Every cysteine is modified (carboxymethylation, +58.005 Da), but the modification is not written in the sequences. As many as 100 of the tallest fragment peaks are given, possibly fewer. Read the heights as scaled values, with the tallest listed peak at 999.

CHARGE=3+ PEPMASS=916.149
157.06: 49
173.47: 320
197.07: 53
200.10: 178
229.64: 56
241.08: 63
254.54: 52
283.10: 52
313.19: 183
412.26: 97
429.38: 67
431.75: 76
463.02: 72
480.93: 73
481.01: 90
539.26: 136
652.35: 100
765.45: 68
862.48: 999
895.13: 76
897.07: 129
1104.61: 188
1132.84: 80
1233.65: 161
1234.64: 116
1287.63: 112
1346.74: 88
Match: AQIVFEDLNQELLEELPILYNSR
Match confidence: probable
Could also be: none close
Modified residues: none | Elemental formula: C124H196N30O40 | Explained intensity: 62% | Backbone bonds with an ion: 10 of 22 | Source protein: Bridging integrator 2 (Bin2, D3Z6Q9) | Protein positions: 180-202 | Measured neutral mass: 2745.425 Da
Annotation: 200.10 [b2] | 313.19 [b3] | 412.26 [b4] | 431.75 [y7^2] | 539.26 [y4] | 652.35 [y5] | 862.48 [y7] | 1104.61 [y9] | 1233.65 [y10] | 1287.63 [b11] | 1346.74 [y11]

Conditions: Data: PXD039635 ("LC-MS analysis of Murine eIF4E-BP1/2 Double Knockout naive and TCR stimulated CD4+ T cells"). Taxonomy: Mus musculus. Conditions of this sample: material: CD4+ T cells. Cleavage enzyme: trypsin. Source instrument: Orbitrap Fusion.